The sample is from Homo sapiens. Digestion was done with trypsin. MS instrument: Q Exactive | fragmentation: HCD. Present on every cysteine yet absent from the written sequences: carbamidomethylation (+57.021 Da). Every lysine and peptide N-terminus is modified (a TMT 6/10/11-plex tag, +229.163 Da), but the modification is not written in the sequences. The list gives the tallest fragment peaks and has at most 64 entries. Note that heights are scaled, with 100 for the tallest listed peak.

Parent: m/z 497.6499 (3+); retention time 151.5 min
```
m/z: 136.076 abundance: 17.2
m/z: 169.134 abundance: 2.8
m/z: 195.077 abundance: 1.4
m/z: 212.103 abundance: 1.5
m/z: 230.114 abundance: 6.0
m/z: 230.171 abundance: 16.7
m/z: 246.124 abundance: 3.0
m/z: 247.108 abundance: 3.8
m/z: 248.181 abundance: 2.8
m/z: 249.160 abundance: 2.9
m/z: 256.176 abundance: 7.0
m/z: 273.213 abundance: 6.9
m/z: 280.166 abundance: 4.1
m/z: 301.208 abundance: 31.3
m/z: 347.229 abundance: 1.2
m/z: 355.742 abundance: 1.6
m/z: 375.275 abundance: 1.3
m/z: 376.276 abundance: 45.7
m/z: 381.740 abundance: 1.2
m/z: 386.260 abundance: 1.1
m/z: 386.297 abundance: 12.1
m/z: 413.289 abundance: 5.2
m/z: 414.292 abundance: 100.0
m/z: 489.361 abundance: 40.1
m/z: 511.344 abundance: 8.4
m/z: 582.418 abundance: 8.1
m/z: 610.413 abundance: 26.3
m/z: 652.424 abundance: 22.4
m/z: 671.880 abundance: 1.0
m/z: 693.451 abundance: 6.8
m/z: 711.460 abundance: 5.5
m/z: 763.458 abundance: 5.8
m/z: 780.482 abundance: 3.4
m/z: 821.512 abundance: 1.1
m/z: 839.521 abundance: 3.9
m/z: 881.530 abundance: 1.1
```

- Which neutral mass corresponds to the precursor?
  Taking the proton mass 1.00728 off the m/z and then multiplying by 3 gives 1489.928 Da.

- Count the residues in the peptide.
  The peptide is 9 residues long.

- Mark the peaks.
  y1 +K: 376.28
y2 +L: 489.36
y3 +Y: 652.42
y4 +Q: 780.48
y5 +T: 881.53
b1 +A: 301.21
b2 +I: 414.29
b3 +P: 511.34
b4 +V: 610.41
b5 +T: 711.46
b6 +Q: 839.52
y4-NH3: 763.46
b5-H2O: 693.45
b6-H2O: 821.51
a1: 273.21
a2: 386.30
a4: 582.42
TQ-H2O internal: 212.10
TQ internal: 230.11
immonium Y: 136.08
whole tag: 230.17

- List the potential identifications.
  AIPVTQYLK, 0.99

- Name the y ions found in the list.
  y1, y2, y3, y4 and y5.

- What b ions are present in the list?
  b1, b2, b3, b4, b5 and b6.

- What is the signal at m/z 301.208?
  Ion b1 is the peak at m/z 301.208: the first residue (A), charge 1+.

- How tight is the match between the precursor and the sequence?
  Theoretical m/z = 497.6497, thus error = +0.3 ppm.